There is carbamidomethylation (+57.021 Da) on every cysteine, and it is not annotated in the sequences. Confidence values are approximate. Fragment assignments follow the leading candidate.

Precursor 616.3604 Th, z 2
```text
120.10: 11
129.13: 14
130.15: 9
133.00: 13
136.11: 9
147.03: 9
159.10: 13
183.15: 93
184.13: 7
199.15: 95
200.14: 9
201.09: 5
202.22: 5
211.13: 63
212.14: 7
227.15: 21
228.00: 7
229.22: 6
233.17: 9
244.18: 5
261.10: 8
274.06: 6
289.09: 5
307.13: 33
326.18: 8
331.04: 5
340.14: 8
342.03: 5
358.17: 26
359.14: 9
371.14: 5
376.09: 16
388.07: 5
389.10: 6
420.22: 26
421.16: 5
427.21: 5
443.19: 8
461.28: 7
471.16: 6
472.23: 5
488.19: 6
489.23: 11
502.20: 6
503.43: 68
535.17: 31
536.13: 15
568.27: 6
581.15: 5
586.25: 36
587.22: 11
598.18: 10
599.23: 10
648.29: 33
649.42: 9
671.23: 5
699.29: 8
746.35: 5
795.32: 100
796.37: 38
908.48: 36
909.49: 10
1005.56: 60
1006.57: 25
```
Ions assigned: 120.10 is Imm-F | 129.13 is y1-H2O | 147.03 is y1 | 199.15 is a2 | 227.15 is b2 | 289.09 is y2-H2O | 307.13 is y2 | 420.22 is y3 | 421.16 is y3 iso1 | 503.43 is y8++ | 535.17 is y4 | 536.13 is y4 iso1 | 648.29 is y5 | 649.42 is y5 iso1 | 795.32 is y6 | 796.37 is y6 iso1 | 908.48 is y7 | 909.49 is y7 iso1 | 1005.56 is y8 | 1006.57 is y8 iso1
Sequence: IIPLFIDICK (99%)
Mods: only the fixed ones; Precursor error: +1.3 ppm; Matched intensity: 56%; Bond coverage: 8 of 9; Stretches of unproven order: none

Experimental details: The sample was prepared from Plasmodium berghei anka. Sample details: strain: ANKA. MS2 resolution: low (0.5 m/z tolerance).